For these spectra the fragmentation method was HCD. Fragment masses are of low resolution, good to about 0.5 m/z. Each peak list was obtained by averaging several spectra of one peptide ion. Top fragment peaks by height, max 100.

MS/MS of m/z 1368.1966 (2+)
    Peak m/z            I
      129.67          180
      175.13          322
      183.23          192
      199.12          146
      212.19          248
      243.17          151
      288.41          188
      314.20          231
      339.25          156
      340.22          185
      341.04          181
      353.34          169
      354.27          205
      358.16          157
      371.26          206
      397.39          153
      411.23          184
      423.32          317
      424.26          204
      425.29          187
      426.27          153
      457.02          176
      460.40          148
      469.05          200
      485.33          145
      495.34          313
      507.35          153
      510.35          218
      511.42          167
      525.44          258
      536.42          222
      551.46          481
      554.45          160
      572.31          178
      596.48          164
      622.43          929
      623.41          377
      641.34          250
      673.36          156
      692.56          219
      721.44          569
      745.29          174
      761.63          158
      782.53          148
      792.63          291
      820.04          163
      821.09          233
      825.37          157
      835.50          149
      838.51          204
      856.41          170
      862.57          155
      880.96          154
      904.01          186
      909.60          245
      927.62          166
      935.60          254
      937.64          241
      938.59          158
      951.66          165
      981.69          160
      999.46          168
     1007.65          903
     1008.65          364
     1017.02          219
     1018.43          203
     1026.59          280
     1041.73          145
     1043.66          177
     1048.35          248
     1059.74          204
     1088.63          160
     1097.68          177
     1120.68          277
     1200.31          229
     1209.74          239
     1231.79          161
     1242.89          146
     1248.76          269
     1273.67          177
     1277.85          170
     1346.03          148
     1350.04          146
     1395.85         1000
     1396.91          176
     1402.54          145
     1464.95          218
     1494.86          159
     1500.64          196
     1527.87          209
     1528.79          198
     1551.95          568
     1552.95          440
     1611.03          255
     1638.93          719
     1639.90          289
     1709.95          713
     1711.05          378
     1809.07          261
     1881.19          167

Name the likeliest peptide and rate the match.
AGGAGAGAGASQAVASGVFQINTAVATFQR
Reliability: 98%

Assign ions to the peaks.
1395.85 (y12), 622.43 (y5), 1007.65 (y9), 1638.93 (y15), 1709.95 (y16), 721.44 (y6), 1551.95 (y14), 551.46 (y4), 1552.95 (y14 13C), 1711.05 (y16 13C), 623.41 (y5 13C), 1008.65 (y9 13C), 175.13 (y1), 495.34 (b8-H2O), 792.63 (y7), 1639.90 (y15 13C), 1026.59 (b14), 1120.68 (y10), 1248.76 (y11), 1809.07 (y17), 641.34 (b10), 1048.35 (y20^2+), 909.60 (b13-H2O), 314.20 (b5), 838.51 (b12-H2O), 1097.68 (b15), 1396.91 (y12 13C), 856.41 (b12), 927.62 (b13), 820.04 (y15^2+), 1494.86 (y13), 485.33 (a8)

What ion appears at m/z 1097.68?
It is b15 at m/z 1097.68: the first 15 residues (AGGAGAGAGASQAVA), charge 1+.